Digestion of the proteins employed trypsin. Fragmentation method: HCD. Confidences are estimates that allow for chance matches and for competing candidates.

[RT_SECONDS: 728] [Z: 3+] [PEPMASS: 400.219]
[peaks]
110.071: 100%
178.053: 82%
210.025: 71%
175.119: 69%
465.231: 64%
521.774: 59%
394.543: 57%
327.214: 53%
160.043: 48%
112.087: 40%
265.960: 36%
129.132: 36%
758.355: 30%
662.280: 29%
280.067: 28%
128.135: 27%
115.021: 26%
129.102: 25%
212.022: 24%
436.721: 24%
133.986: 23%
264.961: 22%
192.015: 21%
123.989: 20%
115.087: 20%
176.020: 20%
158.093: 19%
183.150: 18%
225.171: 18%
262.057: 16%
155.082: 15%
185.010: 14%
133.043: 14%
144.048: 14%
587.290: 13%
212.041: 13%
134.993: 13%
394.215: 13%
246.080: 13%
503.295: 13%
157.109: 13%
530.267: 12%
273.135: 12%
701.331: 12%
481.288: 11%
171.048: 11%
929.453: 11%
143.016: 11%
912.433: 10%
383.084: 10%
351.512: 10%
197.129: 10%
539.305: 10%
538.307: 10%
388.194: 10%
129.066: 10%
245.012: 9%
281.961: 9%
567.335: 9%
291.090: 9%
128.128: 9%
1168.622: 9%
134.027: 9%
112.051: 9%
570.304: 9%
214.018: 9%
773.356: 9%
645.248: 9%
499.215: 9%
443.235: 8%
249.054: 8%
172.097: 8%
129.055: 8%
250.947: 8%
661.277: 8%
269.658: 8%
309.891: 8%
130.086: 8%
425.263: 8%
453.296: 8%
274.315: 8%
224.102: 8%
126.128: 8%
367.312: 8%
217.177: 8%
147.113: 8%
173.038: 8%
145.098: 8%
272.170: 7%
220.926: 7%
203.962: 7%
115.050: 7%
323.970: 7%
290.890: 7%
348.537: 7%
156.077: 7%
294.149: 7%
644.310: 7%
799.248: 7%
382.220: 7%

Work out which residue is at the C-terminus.
Arginine, i.e. R.

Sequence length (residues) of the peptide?
Residue count: 12.

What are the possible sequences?
RLGPGGGGSRER
Confidence: 99%

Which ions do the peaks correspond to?
y1 (175.119); y8(2+) (388.194); y9(2+) (436.721); y10 (929.453); y10(2+) (465.231); y11(2+) (521.774); b3 (327.214); b5 (481.288); b6 (538.307); b6(2+) (269.658); y1-H2O (157.109); y1-NH3 (158.093); y3-NH3 (443.235); y4-NH3 (530.267); y5-NH3 (587.290); y5-NH3(2+) (294.149); y6-NH3 (644.310); y7-NH3 (701.331); y8-NH3 (758.355); y10-NH3 (912.433); a5 (453.296); prec-H2O(3+) (394.215); prec-NH3(3+) (394.543); imm R-NH3 (112.087)